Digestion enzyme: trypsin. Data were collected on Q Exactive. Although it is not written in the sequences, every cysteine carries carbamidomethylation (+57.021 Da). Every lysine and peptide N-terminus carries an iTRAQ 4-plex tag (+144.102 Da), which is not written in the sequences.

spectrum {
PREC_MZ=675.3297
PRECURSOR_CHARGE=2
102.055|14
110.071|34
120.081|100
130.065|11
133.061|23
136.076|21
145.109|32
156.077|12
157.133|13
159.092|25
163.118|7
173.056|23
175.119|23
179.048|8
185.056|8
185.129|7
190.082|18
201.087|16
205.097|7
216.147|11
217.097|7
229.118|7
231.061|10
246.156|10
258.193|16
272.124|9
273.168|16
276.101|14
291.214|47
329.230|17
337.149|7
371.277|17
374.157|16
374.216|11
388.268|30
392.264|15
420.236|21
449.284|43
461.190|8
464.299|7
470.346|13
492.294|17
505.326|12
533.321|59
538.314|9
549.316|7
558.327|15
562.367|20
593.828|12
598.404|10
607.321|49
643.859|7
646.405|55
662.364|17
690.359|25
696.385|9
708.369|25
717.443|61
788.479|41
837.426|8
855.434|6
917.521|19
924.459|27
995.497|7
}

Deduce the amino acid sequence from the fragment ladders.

The neutral mass of the precursor (m/z 675.3297, 2+) is 1348.645 Da.

The y ladder begins at 19.018 (water plus a proton) and is read from the C-terminus:
y1 133.061: +114.043 = N
y2 190.082: +57.021 = G
y3 337.149: +147.067 = F
Difference between MH+ and the last y ion: 1012.50 = an unassigned stretch

Take a proton (1.007) as the start and read the b series from the N-terminus:
b1 216.147: +215.140 = A with the terminal +144.10
b2 329.230: +113.083 = L/I
b3 492.294: +163.064 = Y
b4 607.321: +115.027 = D
b5 708.369: +101.048 = T
b6 855.434: +147.065 = F

The complement of y 337.149 lies 158.08 from b 855.434: perhaps A + S, or G + T (order unknown)

Partial sequence: ALYDTF(158.08 Da)FGN. L stands for leucine or isoleucine, which have the same mass.

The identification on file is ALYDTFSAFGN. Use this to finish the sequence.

SA weighs 158.069, for the gap of 158.08.
Calculated mass 1348.642 Da; observed 1348.645 Da.

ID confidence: confident
Fragment assignments:
120.081 immonium F
607.321 b(4)
145.109 tag ion
924.459 b(7)-H2O
708.369 b(5)
690.359 b(5)-H2O
133.061 y(1)
173.056 y(2)-NH3
136.076 immonium Y
190.082 y(2)
329.230 b(2)
492.294 b(3)
216.147 b(1)
837.426 b(6)-H2O
337.149 y(3)
995.497 b(8)-H2O
464.299 a(3)
855.434 b(6)